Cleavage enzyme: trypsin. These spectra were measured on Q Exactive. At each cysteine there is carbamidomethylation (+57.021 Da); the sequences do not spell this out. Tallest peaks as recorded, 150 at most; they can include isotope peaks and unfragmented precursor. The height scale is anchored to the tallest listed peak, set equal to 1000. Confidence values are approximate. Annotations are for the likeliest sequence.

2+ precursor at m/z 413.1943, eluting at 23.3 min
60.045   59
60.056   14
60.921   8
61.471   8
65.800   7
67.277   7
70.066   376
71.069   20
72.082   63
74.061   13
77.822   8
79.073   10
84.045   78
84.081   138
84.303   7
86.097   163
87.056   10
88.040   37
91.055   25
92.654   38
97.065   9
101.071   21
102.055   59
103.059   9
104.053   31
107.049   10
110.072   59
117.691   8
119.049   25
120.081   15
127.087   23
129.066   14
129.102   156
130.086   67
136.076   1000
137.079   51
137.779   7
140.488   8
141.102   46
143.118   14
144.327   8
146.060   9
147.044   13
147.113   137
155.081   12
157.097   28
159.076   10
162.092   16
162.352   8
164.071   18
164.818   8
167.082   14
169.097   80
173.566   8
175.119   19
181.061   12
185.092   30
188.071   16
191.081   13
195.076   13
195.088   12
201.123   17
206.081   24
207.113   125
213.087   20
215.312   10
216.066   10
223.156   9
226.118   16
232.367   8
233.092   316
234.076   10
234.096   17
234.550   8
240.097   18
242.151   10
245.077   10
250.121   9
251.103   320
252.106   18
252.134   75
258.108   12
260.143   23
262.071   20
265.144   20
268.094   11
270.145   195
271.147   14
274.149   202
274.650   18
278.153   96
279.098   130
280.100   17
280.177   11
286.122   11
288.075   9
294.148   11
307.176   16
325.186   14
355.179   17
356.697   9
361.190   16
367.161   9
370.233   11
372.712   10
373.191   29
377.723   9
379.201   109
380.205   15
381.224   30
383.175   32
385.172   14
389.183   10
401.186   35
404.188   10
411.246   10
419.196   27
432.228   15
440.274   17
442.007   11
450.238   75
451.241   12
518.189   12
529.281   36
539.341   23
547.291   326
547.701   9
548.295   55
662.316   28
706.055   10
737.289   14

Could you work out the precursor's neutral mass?
Computed: 824.374 Da. Method: (m/z − 1.00728) × 2.

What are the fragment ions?
y1 at 147.11, y2 at 278.15, y3 at 379.20, y4 at 450.24, y5 at 547.29, y5^2 at 274.15, y6 at 662.32, b2 at 279.10, y1-H2O at 129.10, y1-NH3 at 130.09, y2-H2O at 260.14, y3-H2O at 361.19, y4-H2O at 432.23, y5-H2O at 529.28, y5-H2O^2 at 265.14, a2 at 251.10, p-H2O^2 at 404.19, int. PA-CO at 141.10, int. PA at 169.10, int. DP-CO at 185.09, int. DP at 213.09, int. PAT-H2O at 252.13, int. PAT at 270.15, int. DPAT at 385.17, int. PATM at 401.19, imm. P at 70.07, imm. T at 74.06, imm. K-NH3 at 84.08, imm. D at 88.04, imm. M at 104.05, imm. Y at 136.08, imm. P isotope at 71.07, imm. Y isotope at 137.08, a2 isotope at 252.11, int. PAT isotope at 271.15, y5^2 isotope at 274.65, b2 isotope at 280.10, y3 isotope at 380.21, y4 isotope at 451.24, y5 isotope at 548.30

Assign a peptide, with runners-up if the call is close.
YDPATMK
Certainty: 99%

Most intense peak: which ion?
The peak at m/z 136.076 is imm. Y: the immonium ion of tyrosine.

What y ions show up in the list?
y1, y2, y3, y4, y5 and y6.

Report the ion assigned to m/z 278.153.
The ion observed at m/z 278.153 is y2. It represents the last 2 residues (MK), charge 1+.

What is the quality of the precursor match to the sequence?
Expected m/z 413.1942; deviation +0.3 ppm.